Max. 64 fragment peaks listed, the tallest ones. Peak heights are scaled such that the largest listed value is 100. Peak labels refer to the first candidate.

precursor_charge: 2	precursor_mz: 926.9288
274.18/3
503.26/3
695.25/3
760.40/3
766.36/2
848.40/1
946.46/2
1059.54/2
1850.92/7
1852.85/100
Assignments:
- y_4, 503.26
- y_6 +EK, 760.40
- y_8 +DA, 946.46
- y_9 +L, 1059.54
- y_13^2, 766.36
- b_6, 695.25
- parent, 1852.85
Top candidate: SAYDEEVLDAEKNDVR
Confidence: fairly high
Competing matches: none in contention
Modifications: none; Formula: C77H121N21O32; Matched intensity: 91%; Bond coverage: 6 of 15; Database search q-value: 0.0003; Neutral mass: 1851.843 Da; Order not shown by the fragments: S1-Y3, D4-E6, D9-A10, E11-K12, N13-R16

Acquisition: The proteins had been digested by trypsin.